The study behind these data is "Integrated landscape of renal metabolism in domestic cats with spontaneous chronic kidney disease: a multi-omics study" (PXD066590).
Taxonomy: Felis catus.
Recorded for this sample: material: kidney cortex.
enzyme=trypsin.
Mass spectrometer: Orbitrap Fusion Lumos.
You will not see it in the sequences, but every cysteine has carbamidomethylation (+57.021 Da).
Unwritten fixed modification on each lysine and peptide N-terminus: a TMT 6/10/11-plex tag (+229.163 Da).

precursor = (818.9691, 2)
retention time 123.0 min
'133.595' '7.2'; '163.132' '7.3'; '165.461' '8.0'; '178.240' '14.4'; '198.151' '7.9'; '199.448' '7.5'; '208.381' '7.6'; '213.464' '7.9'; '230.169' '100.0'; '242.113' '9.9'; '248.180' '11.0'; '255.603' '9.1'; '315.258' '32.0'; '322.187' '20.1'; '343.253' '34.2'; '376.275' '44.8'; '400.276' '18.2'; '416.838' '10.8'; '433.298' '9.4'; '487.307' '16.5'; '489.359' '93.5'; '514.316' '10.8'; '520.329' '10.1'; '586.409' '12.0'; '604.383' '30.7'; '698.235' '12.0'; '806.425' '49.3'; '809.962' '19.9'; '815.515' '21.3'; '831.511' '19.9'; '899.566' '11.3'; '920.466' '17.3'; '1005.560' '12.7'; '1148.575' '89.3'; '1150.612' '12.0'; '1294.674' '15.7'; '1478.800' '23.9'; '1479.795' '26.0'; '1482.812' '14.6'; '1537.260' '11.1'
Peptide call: IGSGFDNIDIK
Match probability: 0.99
Modifications: only the fixed ones | Monoisotopic mass: 1635.9238 Da | Precursor error: -0.1 ppm | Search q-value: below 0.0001
Assigned peaks:
'133.595' '7.2' "?"; '163.132' '7.3' "?"; '165.461' '8.0' "?"; '178.240' '14.4' "?"; '198.151' '7.9' "?"; '199.448' '7.5' "?"; '208.381' '7.6' "?"; '213.464' '7.9' "?"; '230.169' '100.0' "cleaved tag"; '242.113' '9.9' "?"; '248.180' '11.0' "?"; '255.603' '9.1' "?"; '315.258' '32.0' "a1"; '322.187' '20.1' "?"; '343.253' '34.2' "b1"; '376.275' '44.8' "y1"; '400.276' '18.2' "b2"; '416.838' '10.8' "?"; '433.298' '9.4' "?"; '487.307' '16.5' "b3"; '489.359' '93.5' "y2"; '514.316' '10.8' "?"; '520.329' '10.1' "?"; '586.409' '12.0' "?"; '604.383' '30.7' "y3"; '698.235' '12.0' "?"; '806.425' '49.3' "b6"; '809.962' '19.9' "prec-H2O^2"; '815.515' '21.3' "?"; '831.511' '19.9' "y5"; '899.566' '11.3' "?"; '920.466' '17.3' "b7"; '1005.560' '12.7' "?"; '1148.575' '89.3' "b9"; '1150.612' '12.0' "?"; '1294.674' '15.7' "y10"; '1478.800' '23.9' "?"; '1479.795' '26.0' "?"; '1482.812' '14.6' "?"; '1537.260' '11.1' "?"